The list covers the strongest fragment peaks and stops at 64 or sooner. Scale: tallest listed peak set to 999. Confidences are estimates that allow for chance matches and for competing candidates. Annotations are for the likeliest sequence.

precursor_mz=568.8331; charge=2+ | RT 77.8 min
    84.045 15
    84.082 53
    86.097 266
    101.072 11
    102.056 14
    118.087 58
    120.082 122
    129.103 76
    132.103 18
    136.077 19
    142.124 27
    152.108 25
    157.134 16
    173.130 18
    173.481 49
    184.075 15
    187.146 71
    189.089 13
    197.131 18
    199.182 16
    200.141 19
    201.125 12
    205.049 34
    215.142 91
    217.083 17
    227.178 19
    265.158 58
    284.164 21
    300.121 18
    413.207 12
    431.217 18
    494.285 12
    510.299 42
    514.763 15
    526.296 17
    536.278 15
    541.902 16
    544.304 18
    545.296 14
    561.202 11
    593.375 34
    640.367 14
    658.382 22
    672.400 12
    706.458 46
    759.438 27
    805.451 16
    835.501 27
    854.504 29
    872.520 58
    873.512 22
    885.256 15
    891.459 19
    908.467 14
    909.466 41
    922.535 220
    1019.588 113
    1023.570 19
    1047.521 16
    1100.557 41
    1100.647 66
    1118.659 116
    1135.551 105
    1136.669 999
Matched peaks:
y1 +V 118.087
y2 +F 265.158
y5 +KSL 593.375
y6 +I 706.458
y7 +E 835.501
y8 +S 922.535
b2 +LT 215.142
b4 +SE 431.217
b5 +I 544.304
b6 +K 672.400
b7 +S 759.438
b8 +L 872.520
b9 +F 1019.588
b9 2+ 510.299
b2-H2O 197.131
b3-H2O 284.164
b4-H2O 413.207
b5-H2O 526.296
b8-H2O 854.504
a2 187.146
prec 1136.669
int. SL-CO 173.130
int. TS 189.089
int. SL 201.125
int. SE 217.083
immonium E-H2O 84.045
immonium K-NH3 84.082
immonium L/I 86.097
immonium E 102.056
immonium F 120.082
Best hit: LTSEIKSLFV (prob. 0.99)
PTMs: none | Calculated monoisotopic mass: 1135.6489 Da | Error: +2.4 ppm | Intensity explained: 72% | Bond coverage: 8 of 9 | From protein: Ubiquitin conjugation factor E4 A (UBE4A, Q14139) | Protein positions: 860-869 | Taxon: Homo sapiens | Precursor neutral mass: 1135.652 Da | Order not fixed by the main ion series: L1-T2

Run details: The sample was taken from Homo sapiens. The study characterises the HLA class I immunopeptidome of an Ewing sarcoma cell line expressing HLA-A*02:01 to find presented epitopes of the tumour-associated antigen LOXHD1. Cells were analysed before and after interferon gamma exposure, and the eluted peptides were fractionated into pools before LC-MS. Conditions of this sample: run type: fraction series; strain: SK-N-MC expressing HLA-A*02:01; material: cells; health: Ewing sarcoma; treatment: untreated; extract: HLA class I peptides (bb7.2 immunoprecipitation); fraction: 10. The workflow contained no protease digestion step. MS/MS acquired on Orbitrap Fusion.